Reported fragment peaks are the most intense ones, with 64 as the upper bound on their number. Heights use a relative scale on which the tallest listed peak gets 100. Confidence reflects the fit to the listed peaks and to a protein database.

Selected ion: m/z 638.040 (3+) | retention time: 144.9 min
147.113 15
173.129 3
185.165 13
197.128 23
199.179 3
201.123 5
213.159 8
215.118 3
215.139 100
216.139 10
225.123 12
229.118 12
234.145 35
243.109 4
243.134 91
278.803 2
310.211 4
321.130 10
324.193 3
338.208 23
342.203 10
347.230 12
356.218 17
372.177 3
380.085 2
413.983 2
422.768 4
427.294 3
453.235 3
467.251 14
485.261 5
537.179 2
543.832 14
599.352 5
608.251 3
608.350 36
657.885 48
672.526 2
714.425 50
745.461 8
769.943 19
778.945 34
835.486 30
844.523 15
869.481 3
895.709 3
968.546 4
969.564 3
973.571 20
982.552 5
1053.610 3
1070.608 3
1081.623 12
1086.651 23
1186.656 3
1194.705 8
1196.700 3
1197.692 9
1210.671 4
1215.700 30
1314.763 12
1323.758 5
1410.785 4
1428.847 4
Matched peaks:
147.113: y(1)
173.129: int LS-CO
185.165: int LV-CO
201.123: int LS
213.159: int LV
215.139: a(2)
225.123: b(2)-H2O
229.118: int VE
234.145: y(2)
243.134: b(2)
324.193: int ELV-H2O
338.208: b(3)-H2O
342.203: int ELV
347.230: y(3)
356.218: b(3)
372.177: int ELE
422.768: y(7)^2
467.251: b(4)-H2O
485.261: b(4)
543.832: y(9)^2
599.352: y(10)-H2O^2
608.350: y(10)^2
657.885: y(11)^2
714.425: y(12)^2
745.461: y(6)
769.943: y(13)-H2O^2
778.945: y(13)^2
835.486: y(14)^2
844.523: y(7)
973.571: y(8)
1086.651: y(9)
1197.692: y(10)-H2O
1215.700: y(10)
1314.763: y(11)
1323.758: b(11)
Best candidate: ELLELVELEVRELLSK (99%)
Molecular formula: C86H150N20O28
Calculated monoisotopic mass: 1911.0928 Da
Intensity explained: 84%
Protein: Elongation factor Tu (tuf, Q6MJ00)
Location: 145-160

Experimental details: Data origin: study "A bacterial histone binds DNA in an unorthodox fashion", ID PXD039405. Proteins were proteolysed with trypsin. Fragmentation = HCD.